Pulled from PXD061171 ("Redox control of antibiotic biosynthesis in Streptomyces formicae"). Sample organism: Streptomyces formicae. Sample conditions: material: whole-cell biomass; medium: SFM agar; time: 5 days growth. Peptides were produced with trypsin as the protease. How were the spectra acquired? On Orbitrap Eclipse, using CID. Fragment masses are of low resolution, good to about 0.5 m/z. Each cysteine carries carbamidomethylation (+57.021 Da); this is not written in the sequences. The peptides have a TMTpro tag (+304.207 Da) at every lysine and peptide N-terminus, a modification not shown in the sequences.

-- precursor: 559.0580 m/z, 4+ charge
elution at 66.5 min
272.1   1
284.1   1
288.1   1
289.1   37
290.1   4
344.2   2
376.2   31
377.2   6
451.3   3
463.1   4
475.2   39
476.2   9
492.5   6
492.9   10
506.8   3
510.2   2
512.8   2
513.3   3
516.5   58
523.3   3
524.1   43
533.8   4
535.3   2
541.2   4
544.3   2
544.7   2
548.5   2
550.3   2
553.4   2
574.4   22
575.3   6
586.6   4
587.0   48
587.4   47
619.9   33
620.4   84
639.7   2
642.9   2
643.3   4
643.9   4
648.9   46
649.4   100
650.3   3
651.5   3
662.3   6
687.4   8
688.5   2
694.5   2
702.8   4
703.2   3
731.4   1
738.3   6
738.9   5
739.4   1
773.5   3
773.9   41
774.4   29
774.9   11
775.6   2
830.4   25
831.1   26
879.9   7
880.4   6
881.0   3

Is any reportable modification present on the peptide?
Negative.

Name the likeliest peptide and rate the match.
ESTGRPELTEAAIVVSGGR
Match confidence: confident, 99%

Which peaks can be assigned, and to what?
289.1 y3, 344.2 y7(2+), 376.2 y4, 377.2 y4 iso1, 475.2 y5, 476.2 y5 iso1, 574.4 y6, 575.3 y6 iso1, 587.0 y12(2+), 687.4 y7, 688.5 y7 iso1, 773.9 b12(2+), 830.4 b13(2+)

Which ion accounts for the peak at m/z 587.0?
Identity of m/z 587.0: y12(2+) - the last 12 residues (LTEAAIVVSGGR), charge 2+.

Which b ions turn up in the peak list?
b12 and b13.

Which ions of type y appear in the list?
y3, y4, y5, y6, y7 and y12.

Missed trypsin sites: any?
There are none.